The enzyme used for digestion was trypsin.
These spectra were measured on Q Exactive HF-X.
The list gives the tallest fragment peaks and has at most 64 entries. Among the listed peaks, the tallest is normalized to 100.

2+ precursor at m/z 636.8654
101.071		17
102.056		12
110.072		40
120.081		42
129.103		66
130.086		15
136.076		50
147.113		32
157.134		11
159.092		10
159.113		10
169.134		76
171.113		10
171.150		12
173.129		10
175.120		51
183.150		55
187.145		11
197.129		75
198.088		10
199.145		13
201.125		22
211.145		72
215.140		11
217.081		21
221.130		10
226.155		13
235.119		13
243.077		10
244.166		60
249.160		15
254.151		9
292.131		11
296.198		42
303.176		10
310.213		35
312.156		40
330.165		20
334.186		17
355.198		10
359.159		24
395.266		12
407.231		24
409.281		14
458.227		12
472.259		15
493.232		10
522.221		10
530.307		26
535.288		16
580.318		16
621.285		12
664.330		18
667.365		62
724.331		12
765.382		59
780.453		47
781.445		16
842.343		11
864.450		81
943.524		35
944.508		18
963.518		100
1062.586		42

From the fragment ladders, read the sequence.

Charge 2+ and m/z 636.8654 put the neutral mass of the precursor at 1271.716 Da.

y series read C-terminus first; origin at water plus a proton (19.018):
y1 147.113: +128.095 = K
y2 244.166: +97.053 = P
y3 407.231: +163.065 = Y
y4 535.288: +128.057 = Q
y5 664.330: +129.042 = E
y6 765.382: +101.052 = T
y7 864.450: +99.068 = V
y8 963.518: +99.068 = V
y9 1062.586: +99.068 = V
The whole peptide (MH+) lies 210.14 above the last y ion, matching a gap (could be L/I + P, in either order)

b series, read from the N-terminus, starting from a proton (1.007):
b2 211.145: +210.138 = a gap (could be L/I + P, in either order)
b3 310.213: +99.068 = V
b4 409.281: +99.068 = V

Sequence with mass gaps: <210.138>VVVTEQYPK.

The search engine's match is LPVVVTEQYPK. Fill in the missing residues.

LP weighs 210.137, for the gap of 210.138.
Its calculated mass is 1271.713 Da, and the precursor gives 1271.716.

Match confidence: 0.99
Annotated peaks: 101.071 immonium Q; 102.056 immonium E; 129.103 y1-H2O+; 130.086 y1-NH3+; 136.076 immonium Y; 147.113 y1+; 183.150 a2+; 211.145 b2+; 226.155 y2-H2O+; 244.166 y2+; 296.198 internal PVV; 310.213 b3+; 312.156 internal VTE-H2O; 330.165 internal VTE; 359.159 internal TEQ; 395.266 internal PVVV; 407.231 y3+; 409.281 b4+; 458.227 internal VTEQ; 522.221 internal TEQY; 535.288 y4+; 580.318 y10++; 664.330 y5+; 765.382 y6+; 864.450 y7+; 963.518 y8+; 1062.586 y9+